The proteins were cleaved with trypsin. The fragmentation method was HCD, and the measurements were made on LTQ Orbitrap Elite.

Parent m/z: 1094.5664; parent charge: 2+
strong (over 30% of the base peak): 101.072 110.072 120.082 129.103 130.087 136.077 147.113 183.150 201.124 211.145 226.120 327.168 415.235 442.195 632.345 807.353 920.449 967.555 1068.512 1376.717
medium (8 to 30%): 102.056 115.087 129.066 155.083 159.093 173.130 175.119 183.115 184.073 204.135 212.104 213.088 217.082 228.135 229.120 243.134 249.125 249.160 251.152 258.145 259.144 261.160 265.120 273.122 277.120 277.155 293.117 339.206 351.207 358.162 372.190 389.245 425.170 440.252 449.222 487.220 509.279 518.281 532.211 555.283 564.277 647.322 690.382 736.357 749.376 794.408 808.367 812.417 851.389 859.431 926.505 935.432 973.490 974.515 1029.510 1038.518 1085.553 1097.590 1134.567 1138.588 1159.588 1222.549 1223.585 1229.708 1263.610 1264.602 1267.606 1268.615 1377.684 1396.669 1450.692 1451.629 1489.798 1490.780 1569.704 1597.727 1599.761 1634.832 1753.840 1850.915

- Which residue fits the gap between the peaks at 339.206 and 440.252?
  A residue mass of 101.048, that of threonine (T), matches the observed gap of 101.046.

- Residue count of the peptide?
  It has 19 residues.

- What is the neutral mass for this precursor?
  By the relation M = (m/z − 1.00728) × 2, M is 2187.118 Da.

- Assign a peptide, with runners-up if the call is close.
  LPQTDGSIIETIIC[Carbamidomethyl]EELEK
Confidence: near certain, 99%

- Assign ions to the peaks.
  147.113	y1
101.072	imm Q
129.103	y1-H2O
1376.717	y11
920.449	y7
183.150	a2
327.168	int. PQT
442.195	int. PQTD
807.353	y6
211.145	b2
130.087	y1-NH3
1263.610	y10
1134.567	y9
794.408	b8-H2O
812.417	b8
1029.510	y18-NH3 2+
555.283	b5
339.206	b3
1489.798	y12
389.245	y3
532.211	int. IC[Carbamidomethyl]EE
258.145	y2-H2O
518.281	y4
1085.553	prec-H2O 2+
647.322	y5
102.056	imm E
440.252	b4